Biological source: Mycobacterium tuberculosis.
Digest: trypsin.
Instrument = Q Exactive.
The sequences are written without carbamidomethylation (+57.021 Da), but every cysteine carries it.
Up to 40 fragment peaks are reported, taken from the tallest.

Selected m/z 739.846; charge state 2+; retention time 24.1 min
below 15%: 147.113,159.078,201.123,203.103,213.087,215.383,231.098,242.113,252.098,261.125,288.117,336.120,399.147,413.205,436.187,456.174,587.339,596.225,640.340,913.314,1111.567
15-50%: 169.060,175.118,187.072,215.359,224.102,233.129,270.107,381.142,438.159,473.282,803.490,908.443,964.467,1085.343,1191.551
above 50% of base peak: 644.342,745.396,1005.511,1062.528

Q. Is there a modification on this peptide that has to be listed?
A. None to report.

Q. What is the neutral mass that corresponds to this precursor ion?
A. 1477.677 Da = 2 × (m/z − 1.00728).

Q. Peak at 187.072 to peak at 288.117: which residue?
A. The separation is 101.045, consistent with threonine (T) at residue mass 101.048.

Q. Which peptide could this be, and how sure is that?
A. {"EGTEGPYTGNGGAIR": 0.99}

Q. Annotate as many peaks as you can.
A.
1005.511 y10
1062.528 y11
644.342 y7
745.396 y8
175.118 y1
270.107 b3-H2O
908.443 y9
169.060 b2-H2O
187.072 b2
473.282 y5
288.117 b3
213.087 internal TE-H2O
231.098 internal TE
399.147 b4-H2O
203.103 internal TE-CO
456.174 b5-H2O
159.078 a2

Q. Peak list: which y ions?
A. y1, y5, y7, y8, y9, y10 and y11.

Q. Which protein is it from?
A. 3-isopropylmalate dehydrogenase (leuB, P9WKK9), residues 122 to 136.

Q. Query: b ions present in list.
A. b2 and b3.

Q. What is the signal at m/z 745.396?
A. What appears at m/z 745.396 is y8, namely the last 8 residues (TGNGGAIR), charge 1+.